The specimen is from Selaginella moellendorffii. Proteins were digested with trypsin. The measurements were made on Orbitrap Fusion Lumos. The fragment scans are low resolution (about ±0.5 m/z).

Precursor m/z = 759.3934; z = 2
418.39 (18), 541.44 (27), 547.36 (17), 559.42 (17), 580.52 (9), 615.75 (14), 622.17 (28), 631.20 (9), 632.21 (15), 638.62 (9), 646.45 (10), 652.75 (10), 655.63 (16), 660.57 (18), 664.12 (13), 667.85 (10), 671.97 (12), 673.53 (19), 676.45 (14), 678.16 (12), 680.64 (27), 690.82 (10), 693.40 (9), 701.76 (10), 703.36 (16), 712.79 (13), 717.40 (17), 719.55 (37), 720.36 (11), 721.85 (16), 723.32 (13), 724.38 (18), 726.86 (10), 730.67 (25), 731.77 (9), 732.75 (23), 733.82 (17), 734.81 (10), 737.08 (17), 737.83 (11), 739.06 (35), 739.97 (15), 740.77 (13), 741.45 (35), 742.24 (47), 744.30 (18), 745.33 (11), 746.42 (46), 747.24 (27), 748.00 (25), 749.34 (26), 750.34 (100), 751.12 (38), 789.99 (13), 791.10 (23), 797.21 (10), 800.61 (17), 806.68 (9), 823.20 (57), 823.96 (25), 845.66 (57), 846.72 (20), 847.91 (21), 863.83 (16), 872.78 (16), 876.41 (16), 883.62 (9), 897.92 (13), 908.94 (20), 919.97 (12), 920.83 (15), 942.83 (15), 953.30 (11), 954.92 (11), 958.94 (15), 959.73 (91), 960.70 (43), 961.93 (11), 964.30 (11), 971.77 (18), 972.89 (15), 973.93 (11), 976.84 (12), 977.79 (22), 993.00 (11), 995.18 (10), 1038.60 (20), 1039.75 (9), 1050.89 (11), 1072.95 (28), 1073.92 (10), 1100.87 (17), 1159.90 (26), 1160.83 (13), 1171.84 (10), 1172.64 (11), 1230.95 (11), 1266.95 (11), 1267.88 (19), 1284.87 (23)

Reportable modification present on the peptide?
No, nothing to report.

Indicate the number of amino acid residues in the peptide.
15 residues.

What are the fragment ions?
418.39 is y(4)+ or a(5)+ | 541.44 is b(6)-H2O+ | 559.42 is b(6)+ | 660.57 is y(6)+ | 673.53 is b(7)+ | 750.34 is parent-H2O++ | 845.66 is y(8)+ | 846.72 is y(8)+ isotope | 959.73 is y(9)+ | 960.70 is y(9)+ isotope | 971.77 is b(10)+ | 1159.90 is y(11)+ | 1160.83 is y(11)+ isotope | 1171.84 is b(12)+ | 1230.95 is y(12)+ | 1284.87 is b(13)+

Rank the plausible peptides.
{"SAEASLNGQLEALSK": "near certain"}

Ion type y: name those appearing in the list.
y6, y8, y9, y11 and y12.

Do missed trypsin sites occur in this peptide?
No site was missed.